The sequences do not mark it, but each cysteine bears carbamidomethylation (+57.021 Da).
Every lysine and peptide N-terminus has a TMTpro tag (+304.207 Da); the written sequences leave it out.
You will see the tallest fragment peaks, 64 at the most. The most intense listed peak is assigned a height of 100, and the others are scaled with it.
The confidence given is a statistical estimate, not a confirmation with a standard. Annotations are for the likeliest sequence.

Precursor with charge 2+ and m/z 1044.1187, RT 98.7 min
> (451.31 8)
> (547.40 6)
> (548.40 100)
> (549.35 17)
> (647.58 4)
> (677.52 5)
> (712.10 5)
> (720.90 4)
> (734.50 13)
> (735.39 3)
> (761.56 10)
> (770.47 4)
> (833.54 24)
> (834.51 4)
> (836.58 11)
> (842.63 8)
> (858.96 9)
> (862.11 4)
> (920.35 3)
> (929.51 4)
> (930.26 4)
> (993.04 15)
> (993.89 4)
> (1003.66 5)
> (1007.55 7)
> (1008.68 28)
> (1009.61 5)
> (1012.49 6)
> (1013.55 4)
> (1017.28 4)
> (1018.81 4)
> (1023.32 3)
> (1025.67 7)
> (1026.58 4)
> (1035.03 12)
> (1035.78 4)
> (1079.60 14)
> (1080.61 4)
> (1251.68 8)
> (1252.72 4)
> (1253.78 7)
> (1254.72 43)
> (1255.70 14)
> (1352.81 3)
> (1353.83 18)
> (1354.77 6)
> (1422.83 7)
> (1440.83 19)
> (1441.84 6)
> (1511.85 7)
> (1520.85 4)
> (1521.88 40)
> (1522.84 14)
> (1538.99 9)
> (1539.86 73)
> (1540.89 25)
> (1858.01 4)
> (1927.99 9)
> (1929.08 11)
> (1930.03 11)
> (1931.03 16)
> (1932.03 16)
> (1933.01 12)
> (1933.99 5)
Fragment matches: y(1) at 451.31 | y(2) at 548.40 | y(2) M+1 at 549.35 | y(3) at 647.58 | b(7)++ at 677.52 | b(8)++ at 720.90 | y(4) at 734.50 | y(4) M+1 at 735.39 | b(9)-H2O++ at 761.56 | b(9)++ at 770.47 | y(5) at 833.54 | y(5) M+1 at 834.51 | b(2) at 836.58 | y(10)++ at 842.63 | b(4) at 1008.68 | b(4) M+1 at 1009.61 | precursor-H2O++ at 1035.03 | y(7) at 1079.60 | y(7) M+1 at 1080.61 | y(9) at 1251.68 | y(9) M+1 at 1252.72 | b(6) at 1254.72 | b(6) M+1 at 1255.70 | b(7) at 1353.83 | b(7) M+1 at 1354.77 | b(8)-H2O at 1422.83 | b(8) at 1440.83 | b(8) M+1 at 1441.84 | a(9) at 1511.85 | b(9)-H2O at 1521.88 | b(9) at 1539.86 | b(9) M+1 at 1540.89
Best hit: VKGDMDVSVPK - almost certain, 99%
Modifications: only the fixed ones
Monoisotopic mass: 2086.2278 Da
Error: -2.4 ppm
Matched intensity: 71%
Bonds covered: 8 of 10
From protein: Neuroblast differentiation-associated protein AHNAK (AHNAK, Q09666)
Order taken from the database: G3-D4, M5-D6

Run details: The sample was obtained from Homo sapiens. The sample: strain: HEK293A; material: cells; extract: streptavidin pulldown of biotinylated proteins; multiplexed conditions: Galphaq(Q209L)-TurboID, Galphaq(wild type)-TurboID, TurboID-CaaX control. Digestion of the proteins employed trypsin. The instrument was Orbitrap Fusion, and the fragmentation method was CID. Fragment masses are of low resolution, good to about 0.5 m/z.